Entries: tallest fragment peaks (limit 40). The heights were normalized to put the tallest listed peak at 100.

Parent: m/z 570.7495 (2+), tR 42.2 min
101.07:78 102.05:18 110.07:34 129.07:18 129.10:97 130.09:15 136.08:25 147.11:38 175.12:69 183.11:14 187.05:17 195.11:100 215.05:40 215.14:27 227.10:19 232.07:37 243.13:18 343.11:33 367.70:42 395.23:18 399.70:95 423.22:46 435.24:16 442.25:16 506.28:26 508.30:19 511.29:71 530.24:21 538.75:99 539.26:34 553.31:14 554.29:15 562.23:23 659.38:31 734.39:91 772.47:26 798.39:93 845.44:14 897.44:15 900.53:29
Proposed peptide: C[Pyro-carbamidomethyl]AQPEHIM[Oxidation]R 0.40; alternatively other 0.60
Measured neutral mass: 1139.484 Da
Interpreted peaks: 101.07 is imm. Q, 102.05 is imm. E, 110.07 is imm. H, 175.12 is y1, 187.05 is a2, 215.05 is b2, 343.11 is b3, 367.70 is y6-CH4SO 2+, 399.70 is y6 2+, 435.24 is y3, 508.30 is y4-CH4SO, 538.75 is precursor-CH4SO 2+, 562.23 is precursor-NH3 2+, 734.39 is y6-CH4SO, 798.39 is y6

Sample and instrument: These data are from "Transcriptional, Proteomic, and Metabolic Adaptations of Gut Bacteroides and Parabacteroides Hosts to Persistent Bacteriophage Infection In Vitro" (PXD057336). The digesting enzyme was trypsin. MS instrument: Orbitrap Exploris 480 | fragmentation: HCD.